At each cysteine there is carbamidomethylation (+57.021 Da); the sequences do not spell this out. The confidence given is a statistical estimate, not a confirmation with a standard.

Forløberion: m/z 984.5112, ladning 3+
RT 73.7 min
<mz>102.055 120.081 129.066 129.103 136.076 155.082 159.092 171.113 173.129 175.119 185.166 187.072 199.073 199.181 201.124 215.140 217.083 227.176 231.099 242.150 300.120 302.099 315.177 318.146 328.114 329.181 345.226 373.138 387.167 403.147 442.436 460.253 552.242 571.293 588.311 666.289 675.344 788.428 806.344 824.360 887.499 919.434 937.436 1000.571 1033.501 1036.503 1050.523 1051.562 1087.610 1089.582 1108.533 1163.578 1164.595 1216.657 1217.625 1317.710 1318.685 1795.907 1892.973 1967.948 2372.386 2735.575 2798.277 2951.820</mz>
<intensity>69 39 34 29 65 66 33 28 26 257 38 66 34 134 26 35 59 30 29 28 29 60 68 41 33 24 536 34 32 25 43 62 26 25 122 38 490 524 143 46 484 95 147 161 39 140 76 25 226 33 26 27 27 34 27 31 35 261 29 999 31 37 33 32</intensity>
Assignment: ILPGYSFNGTIVAGEDTESLVLSQDGIR
P(correct): 0.90
Other possibilities: none in contention
PTMs: none
Monoisotopic mass: 2950.4924 Da
Precursor mass error: +6.6 ppm
Share of listed intensity explained: 58%
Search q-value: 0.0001
Precursor neutral mass: 2950.512 Da
Residues whose order the peaks leave open: P3-T10, I11-D16, S19-L20, G26-I27
Assigned peaks: imm. E at 102.055; imm. F at 120.081; int AG at 129.066; imm. Y at 136.076; int PG at 155.082; int VA at 171.113; int SL-CO at 173.129; y1 at 175.119; int GE at 187.072; int DT-H2O at 199.073; a2 at 199.181; int SL at 201.124; int TI at 215.140; int DT at 217.083; b2 at 227.176; int TE at 231.099; int GED at 302.099; int PGY at 318.146; int LSQ at 329.181; y3 at 345.226; int AGED at 373.138; int GEDT at 403.147; y4 at 460.253; y5 at 588.311; int PGYSFN at 666.289; y6 at 675.344; y7 at 788.428; y8 at 887.499; b10-NH3 at 1033.501; b10 at 1050.523; y10 at 1087.610; y11 at 1216.657; y12 at 1317.710

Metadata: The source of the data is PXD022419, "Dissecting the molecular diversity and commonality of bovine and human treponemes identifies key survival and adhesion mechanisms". Cell pellets lysed in SDS/DTT with heating and sonication, FASP digestion with trypsin, desalted; nanoLC on a 50 cm C18 column with a 90 min gradient; Q Exactive data-dependent top-10 HCD. Recorded for this sample: material: cell pellet. Proteins were digested with trypsin. Tandem mass spectra were obtained on Q Exactive.